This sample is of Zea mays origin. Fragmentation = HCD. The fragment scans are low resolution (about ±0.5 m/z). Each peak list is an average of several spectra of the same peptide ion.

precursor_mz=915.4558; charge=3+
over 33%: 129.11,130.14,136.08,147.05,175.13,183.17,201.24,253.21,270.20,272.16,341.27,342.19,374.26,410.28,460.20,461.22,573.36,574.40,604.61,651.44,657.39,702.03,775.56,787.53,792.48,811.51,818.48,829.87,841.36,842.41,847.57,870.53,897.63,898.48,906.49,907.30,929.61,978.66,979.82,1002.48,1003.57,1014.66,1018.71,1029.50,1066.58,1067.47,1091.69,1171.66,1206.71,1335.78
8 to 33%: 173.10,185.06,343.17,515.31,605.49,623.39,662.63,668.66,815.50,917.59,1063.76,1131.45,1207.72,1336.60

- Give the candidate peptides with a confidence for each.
  IRPGINPVMIDELTEC(cam)NAM(ox)LSAQR, probability 0.99

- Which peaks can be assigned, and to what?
  y1 +R	175.13
y3 +AQ	374.26
y4 +S	461.22
y5 +L	574.40
y7 +AM(ox)	792.48
y8 +N	906.49
y9 +C(cam)	1066.58
b2 +IR	270.20
b6	651.44
b8 +PV	847.57
b9 +M	978.66
b10 +I	1091.69
b11 +D	1206.71
b12 +E	1335.78
b12²⁺	668.66
b14²⁺ +LT	775.56
b9 13C	979.82
y9 13C	1067.47
b11 13C	1207.72
b12 13C	1336.60

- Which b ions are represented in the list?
  b2, b6, b8, b9, b10, b11, b12 and b14.

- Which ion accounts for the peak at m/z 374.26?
  The peak at m/z 374.26 is assigned to y3, which represents the last 3 residues (AQR), charge 1+.

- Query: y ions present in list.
  y1, y3, y4, y5, y7, y8 and y9.